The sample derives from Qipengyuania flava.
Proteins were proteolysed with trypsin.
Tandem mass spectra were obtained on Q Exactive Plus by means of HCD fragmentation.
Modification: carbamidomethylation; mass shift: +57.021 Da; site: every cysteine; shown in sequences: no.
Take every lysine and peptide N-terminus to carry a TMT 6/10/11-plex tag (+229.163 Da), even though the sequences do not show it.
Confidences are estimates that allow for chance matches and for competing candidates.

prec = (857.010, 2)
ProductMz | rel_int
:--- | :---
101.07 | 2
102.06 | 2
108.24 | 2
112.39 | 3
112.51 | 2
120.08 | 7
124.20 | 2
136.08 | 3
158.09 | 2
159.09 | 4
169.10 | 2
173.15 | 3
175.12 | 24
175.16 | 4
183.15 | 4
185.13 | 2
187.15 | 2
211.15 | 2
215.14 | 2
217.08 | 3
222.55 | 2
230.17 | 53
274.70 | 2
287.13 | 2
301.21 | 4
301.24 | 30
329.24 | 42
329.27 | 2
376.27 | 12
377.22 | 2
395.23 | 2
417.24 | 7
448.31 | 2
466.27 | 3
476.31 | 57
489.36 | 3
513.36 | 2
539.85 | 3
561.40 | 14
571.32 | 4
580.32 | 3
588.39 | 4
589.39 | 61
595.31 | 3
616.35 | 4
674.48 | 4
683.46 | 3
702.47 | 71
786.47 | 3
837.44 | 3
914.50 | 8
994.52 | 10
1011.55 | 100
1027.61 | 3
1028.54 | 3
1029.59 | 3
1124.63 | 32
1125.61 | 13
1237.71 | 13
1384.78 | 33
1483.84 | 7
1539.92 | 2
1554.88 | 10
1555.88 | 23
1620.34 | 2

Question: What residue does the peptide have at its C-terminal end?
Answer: That is arginine (R).

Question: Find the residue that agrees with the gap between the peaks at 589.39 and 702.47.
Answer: They sit 113.08 apart, and that matches leucine or isoleucine (L/I) (residue mass 113.08).

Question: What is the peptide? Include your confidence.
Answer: VFILPPSIAELER
Estimated confidence: confident
Other possibilities: none

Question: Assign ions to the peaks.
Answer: [(175.12, "y1"), (417.24, "y3"), (914.50, "y8"), (1011.55, "y9"), (1124.63, "y10"), (1237.71, "y11"), (1384.78, "y12"), (329.24, "b1"), (476.31, "b2"), (589.39, "b3"), (702.47, "b4"), (158.09, "y1-NH3"), (287.13, "y2-NH3"), (994.52, "y9-NH3"), (301.24, "a1"), (448.31, "a2"), (561.40, "a3"), (674.48, "a4"), (183.15, "internal-LP-CO"), (185.13, "internal-IA"), (211.15, "internal-LP"), (395.23, "internal-LPPS"), (466.27, "internal-PPSIA"), (595.31, "internal-PPSIAE"), (102.06, "E immonium"), (120.08, "F immonium"), (230.17, "cleaved tag")]

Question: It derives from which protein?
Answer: Guanylate kinase (gmk, A0A3T1CE10), residues 131 to 143.

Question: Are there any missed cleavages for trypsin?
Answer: The peptide contains none.